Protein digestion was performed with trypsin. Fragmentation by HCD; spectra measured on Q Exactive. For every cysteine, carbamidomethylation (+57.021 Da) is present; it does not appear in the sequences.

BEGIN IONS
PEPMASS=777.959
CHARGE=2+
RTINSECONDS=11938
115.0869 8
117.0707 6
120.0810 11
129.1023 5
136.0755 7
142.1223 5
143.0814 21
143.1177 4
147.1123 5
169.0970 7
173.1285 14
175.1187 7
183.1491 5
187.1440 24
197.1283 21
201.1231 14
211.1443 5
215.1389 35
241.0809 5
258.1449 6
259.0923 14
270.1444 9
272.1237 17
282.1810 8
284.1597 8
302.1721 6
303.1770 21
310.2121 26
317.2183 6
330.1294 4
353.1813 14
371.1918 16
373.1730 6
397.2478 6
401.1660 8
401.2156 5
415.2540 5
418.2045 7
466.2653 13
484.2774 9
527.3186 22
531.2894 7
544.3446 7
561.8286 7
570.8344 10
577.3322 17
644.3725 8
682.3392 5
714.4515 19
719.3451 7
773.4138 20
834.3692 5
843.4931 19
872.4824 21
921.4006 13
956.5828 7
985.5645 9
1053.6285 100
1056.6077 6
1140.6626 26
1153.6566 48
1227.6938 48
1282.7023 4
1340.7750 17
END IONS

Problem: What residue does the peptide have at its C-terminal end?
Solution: K = lysine.

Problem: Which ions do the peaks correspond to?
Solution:
1053.6285  y(10)
1227.6938  y(12)
215.1389  b(2)
310.2121  b(3)-H2O
1140.6626  y(11)
187.1440  a(2)
527.3186  y(10)++
197.1283  b(2)-H2O
714.4515  y(7)
843.4931  y(8)
272.1237  internal-SSP
1340.7750  y(13)
173.1285  internal-IS-CO
201.1231  internal-IS
570.8344  y(11)++
484.2774  b(5)-H2O
284.1597  internal-TIS-H2O
561.8286  y(11)-H2O++
956.5828  y(9)
544.3446  y(5)
397.2478  b(4)-H2O
317.2183  y(3)
302.1721  internal-TIS
211.1443  internal-PI
129.1023  y(1)-H2O
415.2540  b(4)
147.1123  y(1)
183.1491  internal-PI-CO

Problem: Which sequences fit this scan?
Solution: ITISSPIEGLNLGLK
Match probability: 99%

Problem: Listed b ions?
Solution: b2 and b4.

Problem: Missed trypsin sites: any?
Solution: Count: 0.